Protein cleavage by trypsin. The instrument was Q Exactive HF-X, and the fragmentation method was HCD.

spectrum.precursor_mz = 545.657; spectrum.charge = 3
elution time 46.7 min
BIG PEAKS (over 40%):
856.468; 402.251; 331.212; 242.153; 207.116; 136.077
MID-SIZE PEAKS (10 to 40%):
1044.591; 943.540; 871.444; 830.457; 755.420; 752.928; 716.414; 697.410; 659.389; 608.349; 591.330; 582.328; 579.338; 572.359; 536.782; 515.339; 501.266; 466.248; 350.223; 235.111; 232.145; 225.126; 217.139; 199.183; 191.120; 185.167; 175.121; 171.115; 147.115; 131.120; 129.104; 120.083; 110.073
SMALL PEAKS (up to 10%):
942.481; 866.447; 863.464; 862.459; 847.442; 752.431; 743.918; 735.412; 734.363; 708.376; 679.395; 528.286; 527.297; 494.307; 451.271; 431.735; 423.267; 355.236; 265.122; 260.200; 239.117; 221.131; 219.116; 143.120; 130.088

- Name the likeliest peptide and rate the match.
  LQLVHTLNGSGLAVGR [99%]

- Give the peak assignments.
  m/z 110.073: Imm-H
m/z 175.121: y1
m/z 225.126: b2-NH3
m/z 232.145: y2
m/z 242.153: b2
m/z 331.212: y3
m/z 350.223: internal LVH
m/z 355.236: b3
m/z 402.251: y4
m/z 451.271: b8-H2O^2+
m/z 466.248: internal HTLN
m/z 515.339: y5
m/z 572.359: y6
m/z 582.328: y12-H2O^2+
m/z 591.330: y12^2+
m/z 608.349: b12-H2O^2+
m/z 659.389: y7
m/z 697.410: y14^2+
m/z 716.414: y8
m/z 752.431: y15-H2O^2+
m/z 752.928: y15-NH3^2+
m/z 830.457: y9
m/z 943.540: y10
m/z 1044.591: y11
Looks chimeric with: AYTFNAYLK [z=2] - y1 147.115, b2 235.111, y2 260.200, y3 423.267, y4 494.307, y6 755.420, y7 856.468